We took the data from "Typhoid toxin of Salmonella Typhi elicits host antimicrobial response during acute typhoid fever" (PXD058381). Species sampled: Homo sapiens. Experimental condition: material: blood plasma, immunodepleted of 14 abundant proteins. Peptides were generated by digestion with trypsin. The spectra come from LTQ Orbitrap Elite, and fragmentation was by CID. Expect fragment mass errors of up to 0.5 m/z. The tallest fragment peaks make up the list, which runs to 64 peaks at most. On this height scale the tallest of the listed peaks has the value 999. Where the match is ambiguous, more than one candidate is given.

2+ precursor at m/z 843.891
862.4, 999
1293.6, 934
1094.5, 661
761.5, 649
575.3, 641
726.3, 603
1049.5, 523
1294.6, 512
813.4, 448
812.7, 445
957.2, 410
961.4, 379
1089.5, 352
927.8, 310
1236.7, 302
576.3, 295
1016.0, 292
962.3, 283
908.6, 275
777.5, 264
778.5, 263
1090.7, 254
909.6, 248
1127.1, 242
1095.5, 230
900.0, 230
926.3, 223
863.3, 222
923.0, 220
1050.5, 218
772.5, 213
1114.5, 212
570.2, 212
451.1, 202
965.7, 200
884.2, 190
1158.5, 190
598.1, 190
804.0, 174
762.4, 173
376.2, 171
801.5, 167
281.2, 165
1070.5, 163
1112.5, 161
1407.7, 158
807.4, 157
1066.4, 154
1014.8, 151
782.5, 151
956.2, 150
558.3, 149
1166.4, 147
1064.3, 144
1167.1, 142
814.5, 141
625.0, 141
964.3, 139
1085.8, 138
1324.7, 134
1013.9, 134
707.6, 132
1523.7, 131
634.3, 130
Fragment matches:
  281.2 b2
  376.2 b3-18
  451.1 b4
  558.3 y5-17
  570.2 a5
  575.3 y5
  576.3 y5 13C
  598.1 b5
  726.3 b6
  761.5 y6
  762.4 y6 13C
  772.5 y13^2+
  807.4 b7-18
  862.4 y7
  863.3 y7 13C
  926.3 b8
  961.4 y8
  962.3 y8 13C
  1089.5 y9
  1090.7 y9 13C
  1094.5 b9-18
  1112.5 b9
  1236.7 y10
  1293.6 y11
  1294.6 y11 13C
  1324.7 b11
  1523.7 b13-17
Shortlist:
* (+27.99)-DHLGFQVTWPDESK (moderate, 80%)
* none of these (very weak, 20%)
Precursor neutral mass: 1685.767 Da